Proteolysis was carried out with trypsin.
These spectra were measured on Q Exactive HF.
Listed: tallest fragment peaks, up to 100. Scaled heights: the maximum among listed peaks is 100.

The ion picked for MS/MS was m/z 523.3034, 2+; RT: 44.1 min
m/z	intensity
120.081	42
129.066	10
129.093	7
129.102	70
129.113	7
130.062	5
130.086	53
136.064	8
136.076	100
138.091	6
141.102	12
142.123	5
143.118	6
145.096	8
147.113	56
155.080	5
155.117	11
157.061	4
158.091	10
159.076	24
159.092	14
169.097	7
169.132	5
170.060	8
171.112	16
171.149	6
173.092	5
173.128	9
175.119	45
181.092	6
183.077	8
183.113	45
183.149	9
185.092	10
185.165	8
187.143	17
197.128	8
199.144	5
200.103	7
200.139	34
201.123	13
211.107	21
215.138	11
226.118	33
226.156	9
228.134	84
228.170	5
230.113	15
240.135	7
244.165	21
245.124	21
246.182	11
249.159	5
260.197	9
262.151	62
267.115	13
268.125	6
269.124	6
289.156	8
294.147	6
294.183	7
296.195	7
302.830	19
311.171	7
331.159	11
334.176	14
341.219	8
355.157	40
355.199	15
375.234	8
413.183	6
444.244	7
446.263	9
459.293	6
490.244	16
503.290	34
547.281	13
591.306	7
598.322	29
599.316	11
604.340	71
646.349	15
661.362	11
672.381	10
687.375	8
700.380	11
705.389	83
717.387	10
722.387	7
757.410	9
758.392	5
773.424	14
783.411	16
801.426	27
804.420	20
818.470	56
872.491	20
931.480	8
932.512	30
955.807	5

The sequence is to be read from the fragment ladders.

The precursor sits at m/z 523.3034 with charge 2+, so the neutral mass is 1044.592 Da.

y ladder, starting at 19.018 for water plus a proton, read from the C-terminus:
y1 175.119: +156.101 = R
y2 262.151: +87.032 = S
y3 375.234: +113.083 = L/I
y ion 503.290: +128.056 = a gap consistent with Q, or A + G
y ion 604.340: +101.050 = T
y ion 705.389: +101.049 = T
y ion 818.470: +113.081 = L/I
y ion 932.512: +114.042 = N
Last y ion to whole peptide (MH+): 113.09 = L/I

Here is the b series, read from the N-terminus and starting from a proton (1.007):
b2 228.134: +227.127 = a gap consistent with A + R, or L/I + N, or Q + V
b3 341.219: +113.085 = L/I

Sequence with mass gaps: LNLTT[128.056 Da]LSR. I and L are not distinguished.

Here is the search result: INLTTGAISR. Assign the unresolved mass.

- GA: calculated 128.059, observed 128.056
The whole peptide comes to 1044.593 Da, against 1044.592 measured.

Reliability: 0.99
Ion assignments:
228.134: b(2)
705.389: y(7)
604.340: y(6)
262.151: y(2)
818.470: y(8)
175.119: y(1)
200.139: a(2)
503.290: y(5)
932.512: y(9)
211.107: b(2)-NH3
245.124: y(2)-NH3
230.113: int TGA
331.159: int TTGA
158.091: y(1)-NH3
341.219: b(3)
375.234: y(3)
687.375: y(7)-H2O
129.113: imm. R